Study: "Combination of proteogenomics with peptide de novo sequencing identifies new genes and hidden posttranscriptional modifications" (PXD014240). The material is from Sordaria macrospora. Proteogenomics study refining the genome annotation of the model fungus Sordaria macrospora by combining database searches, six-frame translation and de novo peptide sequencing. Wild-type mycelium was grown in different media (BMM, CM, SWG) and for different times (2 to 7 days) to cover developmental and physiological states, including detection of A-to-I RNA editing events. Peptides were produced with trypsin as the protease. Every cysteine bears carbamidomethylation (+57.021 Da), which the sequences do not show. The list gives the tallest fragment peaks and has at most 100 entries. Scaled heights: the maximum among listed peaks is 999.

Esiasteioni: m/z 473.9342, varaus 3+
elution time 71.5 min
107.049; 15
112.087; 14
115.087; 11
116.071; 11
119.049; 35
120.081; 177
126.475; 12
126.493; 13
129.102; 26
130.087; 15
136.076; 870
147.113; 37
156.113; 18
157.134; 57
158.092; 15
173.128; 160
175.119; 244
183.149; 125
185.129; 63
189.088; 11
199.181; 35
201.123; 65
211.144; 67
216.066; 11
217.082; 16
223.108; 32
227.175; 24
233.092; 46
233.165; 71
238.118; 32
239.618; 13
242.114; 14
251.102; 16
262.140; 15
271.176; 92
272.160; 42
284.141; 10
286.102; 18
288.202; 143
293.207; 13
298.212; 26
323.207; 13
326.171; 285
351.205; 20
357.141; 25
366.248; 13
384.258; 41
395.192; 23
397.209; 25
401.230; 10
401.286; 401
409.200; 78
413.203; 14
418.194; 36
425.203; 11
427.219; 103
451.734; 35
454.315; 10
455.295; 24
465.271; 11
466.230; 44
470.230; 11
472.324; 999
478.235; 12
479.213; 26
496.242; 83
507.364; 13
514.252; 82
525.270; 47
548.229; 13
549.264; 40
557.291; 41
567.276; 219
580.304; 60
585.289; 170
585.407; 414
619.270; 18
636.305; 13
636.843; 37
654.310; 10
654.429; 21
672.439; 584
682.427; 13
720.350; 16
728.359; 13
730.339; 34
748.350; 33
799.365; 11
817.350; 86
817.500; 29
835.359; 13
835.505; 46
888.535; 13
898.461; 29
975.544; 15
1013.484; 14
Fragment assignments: 175.119 -> y1; 288.202 -> y2; 401.286 -> y3; 472.324 -> y4; 585.407 -> y5; 293.207 -> y5^2; 672.439 -> y6; 835.505 -> y7; 211.144 -> b2; 326.171 -> b3; 427.219 -> b4; 514.252 -> b5; 585.289 -> b6; 748.350 -> b7; 158.092 -> y1-17; 271.176 -> y2-17; 384.258 -> y3-17; 454.315 -> y4-18; 455.295 -> y4-17; 654.429 -> y6-18; 817.500 -> y7-18; 888.535 -> y8-18; 496.242 -> b5-18; 567.276 -> b6-18; 730.339 -> b7-18; 183.149 -> a2; 557.291 -> a6; 720.350 -> a7; 157.134 -> int LA-28; 173.128 -> int SL-28; 185.129 -> int LA; 189.088 -> int TS; 199.181 -> int LL-28; 201.123 -> int SL; 217.082 -> int DT; 223.108 -> int YS-28; 227.175 -> int LL; 233.092 -> int YS-18; 251.102 -> int YS; 272.160 -> int SLA; 298.212 -> int LAL; 112.087 -> imm(R-17); 136.076 -> imm(Y)
What it could be:
- PLDTSAYSLALLR | very high, 99%
Mods: none | Chemical formula: C64H106N16O20 | Precursor mass error: +2.7 ppm | Cleavages seen: 11 of 12 | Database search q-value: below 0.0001 | Protein: Exoribonuclease phosphorolytic domain-containing protein (SMACR_01493, A0A8S8ZF32) | Taxon: Sordaria macrospora | Residues whose order the peaks leave open: P1-L2